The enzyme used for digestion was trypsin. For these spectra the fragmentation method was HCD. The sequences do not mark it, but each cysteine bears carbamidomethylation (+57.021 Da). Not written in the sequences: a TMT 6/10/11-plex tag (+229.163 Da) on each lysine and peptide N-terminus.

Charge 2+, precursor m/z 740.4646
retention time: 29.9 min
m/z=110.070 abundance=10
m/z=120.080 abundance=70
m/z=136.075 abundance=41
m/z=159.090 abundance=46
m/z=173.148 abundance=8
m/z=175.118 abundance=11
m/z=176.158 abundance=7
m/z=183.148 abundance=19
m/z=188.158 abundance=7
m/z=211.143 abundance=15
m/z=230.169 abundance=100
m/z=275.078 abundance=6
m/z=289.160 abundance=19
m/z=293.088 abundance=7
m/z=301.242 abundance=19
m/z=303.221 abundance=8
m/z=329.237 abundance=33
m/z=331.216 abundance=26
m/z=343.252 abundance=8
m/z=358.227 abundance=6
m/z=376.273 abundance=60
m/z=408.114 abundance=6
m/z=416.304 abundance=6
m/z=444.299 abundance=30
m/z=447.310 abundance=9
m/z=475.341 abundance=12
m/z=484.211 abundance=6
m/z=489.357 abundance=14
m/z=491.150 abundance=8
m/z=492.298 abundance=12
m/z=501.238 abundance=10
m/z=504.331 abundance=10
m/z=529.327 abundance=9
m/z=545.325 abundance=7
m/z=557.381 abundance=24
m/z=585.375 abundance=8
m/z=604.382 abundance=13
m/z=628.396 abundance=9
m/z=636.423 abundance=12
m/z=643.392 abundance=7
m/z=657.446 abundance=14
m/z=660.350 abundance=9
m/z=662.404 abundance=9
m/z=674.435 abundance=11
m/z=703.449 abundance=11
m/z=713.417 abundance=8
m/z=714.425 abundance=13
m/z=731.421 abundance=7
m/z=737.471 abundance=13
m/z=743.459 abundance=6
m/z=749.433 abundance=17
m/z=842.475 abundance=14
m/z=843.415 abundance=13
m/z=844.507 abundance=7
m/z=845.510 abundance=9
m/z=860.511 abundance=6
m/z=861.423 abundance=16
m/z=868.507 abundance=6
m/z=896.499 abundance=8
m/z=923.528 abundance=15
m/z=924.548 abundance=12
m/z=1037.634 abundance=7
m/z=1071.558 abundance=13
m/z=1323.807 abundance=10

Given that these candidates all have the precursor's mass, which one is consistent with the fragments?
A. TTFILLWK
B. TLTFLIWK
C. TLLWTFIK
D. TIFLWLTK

TLLWTFIK, candidate C. The b and y ion matches total 2 for A, 3 for B, 9 for C and 3 for D.

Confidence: 99%
Ions assigned:
230.17: intact tag
120.08: Imm-F
376.27: y1
159.09: Imm-W
444.30: b2
331.22: b1
557.38: b3
489.36: y2
737.47: y4
636.42: y3
303.22: a1
844.51: b5
743.46: b4
416.30: a2
Further peaks fit a co-eluting peptide: VYIGSFWSQPLLVPDNR (3+, m/z 740.73): y1 175.12, y2 289.16, b2 492.30, y4 501.24, b4 662.40, b5 749.43, b6 896.50, y8 923.53